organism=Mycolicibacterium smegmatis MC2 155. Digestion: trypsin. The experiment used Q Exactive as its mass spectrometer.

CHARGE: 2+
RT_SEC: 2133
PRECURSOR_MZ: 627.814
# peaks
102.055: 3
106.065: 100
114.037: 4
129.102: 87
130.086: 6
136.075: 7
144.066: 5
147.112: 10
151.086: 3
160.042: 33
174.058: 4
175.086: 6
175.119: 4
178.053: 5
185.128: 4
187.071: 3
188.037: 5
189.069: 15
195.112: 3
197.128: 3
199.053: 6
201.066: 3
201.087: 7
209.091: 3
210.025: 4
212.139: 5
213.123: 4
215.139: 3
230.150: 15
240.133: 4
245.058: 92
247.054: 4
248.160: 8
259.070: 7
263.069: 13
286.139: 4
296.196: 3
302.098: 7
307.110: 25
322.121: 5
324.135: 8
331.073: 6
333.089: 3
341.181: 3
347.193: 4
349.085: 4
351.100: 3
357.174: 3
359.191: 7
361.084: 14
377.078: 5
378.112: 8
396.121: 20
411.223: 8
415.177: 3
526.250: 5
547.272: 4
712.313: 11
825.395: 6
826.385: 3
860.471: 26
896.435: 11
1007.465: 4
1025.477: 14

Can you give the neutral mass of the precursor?
1253.613 Da, calculated as (m/z − 1.00728) × 2.

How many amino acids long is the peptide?
11 residues.

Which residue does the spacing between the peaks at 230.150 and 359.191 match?
The observed gap, 129.041, agrees with the residue mass of glutamate (E), 129.043.

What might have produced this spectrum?
1. TKEALGEDYTK (0.99)

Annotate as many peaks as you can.
imm. E (102.055), y1-18 (129.102), y1-17 (130.086), imm. Y (136.075), y1 (147.112), b2-18 (212.139), b2-17 (213.123), b2 (230.150), y2 (248.160), b3-18 (341.181), b3 (359.191), y3 (411.223), y4 (526.250), y6 (712.313), y7 (825.395), b8-18 (826.385), y8 (896.435), b9 (1007.465), y9 (1025.477)

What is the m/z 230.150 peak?
Peak m/z 230.150 -> b2: the first 2 residues (TK), charge 1+.

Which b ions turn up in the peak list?
b2, b3 and b9.